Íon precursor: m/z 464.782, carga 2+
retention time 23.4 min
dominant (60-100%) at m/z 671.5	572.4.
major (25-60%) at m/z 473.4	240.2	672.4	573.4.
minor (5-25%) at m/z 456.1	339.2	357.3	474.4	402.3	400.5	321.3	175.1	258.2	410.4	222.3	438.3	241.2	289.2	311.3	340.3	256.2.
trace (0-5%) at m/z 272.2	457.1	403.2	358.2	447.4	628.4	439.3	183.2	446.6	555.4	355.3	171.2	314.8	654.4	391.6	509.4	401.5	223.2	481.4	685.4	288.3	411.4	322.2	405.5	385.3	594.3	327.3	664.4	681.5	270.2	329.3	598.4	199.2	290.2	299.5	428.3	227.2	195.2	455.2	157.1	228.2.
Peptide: EKVVAINR (high)
Modifications: none
Formula: C40H73N13O12
Calculated monoisotopic mass: 927.5502 Da
Explained intensity: 82%
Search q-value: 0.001
Observed mass: 927.549 Da
Residues whose order the peaks leave open: none
Fragment assignments:
| m/z | ion |
|---|---|
| 671.5 | y6 |
| 572.4 | y5 |
| 473.4 | y4 |
| 240.2 | b2-H2O |
| 672.4 | y6 isotope |
| 573.4 | y5 isotope |
| 456.1 | precursor-H2O++ |
| 339.2 | b3-H2O |
| 357.3 | b3 |
| 474.4 | y4 isotope |
| 402.3 | y3 |
| 400.5 | y7++ |
| 175.1 | y1 |
| 258.2 | b2 |
| 438.3 | b4-H2O |
| 289.2 | y2 |
| 272.2 | y2-NH3 |
| 403.2 | y3 isotope |
| 358.2 | b3 isotope |
| 555.4 | y5-NH3 |
| 654.4 | y6-NH3 |
| 509.4 | b5-H2O |

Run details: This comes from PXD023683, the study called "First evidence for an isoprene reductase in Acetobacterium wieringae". Conditions of this sample: organism: enrichment culture (Acetobacterium wieringae and Comamonas sp.); material: cells; medium: H2/bicarbonate minimal medium; treatment: no isoprene; time: 10 days. For digestion, trypsin was used. Setup: Orbitrap Fusion Lumos, HCD. Fragment tolerance: 0.5 m/z.